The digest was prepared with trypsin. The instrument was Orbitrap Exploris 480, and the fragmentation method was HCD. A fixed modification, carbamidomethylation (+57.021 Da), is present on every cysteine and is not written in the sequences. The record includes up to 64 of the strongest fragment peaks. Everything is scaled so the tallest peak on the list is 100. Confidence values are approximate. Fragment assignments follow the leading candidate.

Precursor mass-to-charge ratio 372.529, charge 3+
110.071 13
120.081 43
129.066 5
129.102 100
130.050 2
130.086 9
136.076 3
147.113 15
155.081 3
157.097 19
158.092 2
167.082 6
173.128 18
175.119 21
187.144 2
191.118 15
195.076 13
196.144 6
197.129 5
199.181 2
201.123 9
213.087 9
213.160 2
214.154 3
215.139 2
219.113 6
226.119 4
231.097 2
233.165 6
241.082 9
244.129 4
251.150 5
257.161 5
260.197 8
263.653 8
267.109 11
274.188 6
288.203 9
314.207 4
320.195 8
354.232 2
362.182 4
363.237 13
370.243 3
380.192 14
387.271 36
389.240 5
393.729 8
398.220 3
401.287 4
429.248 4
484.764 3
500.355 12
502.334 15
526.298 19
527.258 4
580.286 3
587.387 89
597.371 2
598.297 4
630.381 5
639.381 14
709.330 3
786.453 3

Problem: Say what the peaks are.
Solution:
y1 +K	147.113
y2 +I	260.197
y3 +E	389.240
y4 +H	526.298
y4^2+	263.653
y5 +L	639.381
y5^2+	320.195
y6 +F	786.453
y6^2+	393.729
y7^2+ +A	429.248
y1-H2O	129.102
y1-NH3	130.086
y8-H2O^2+	484.764
b2-H2O	241.082
b6-H2O	709.330
a2	231.097
LHE-H2O internal	362.182
LHE internal	380.192
FLH internal	398.220
FLHE internal	527.258
imm H	110.071
imm F	120.081

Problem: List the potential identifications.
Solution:
* EEAFLHEIK (99%)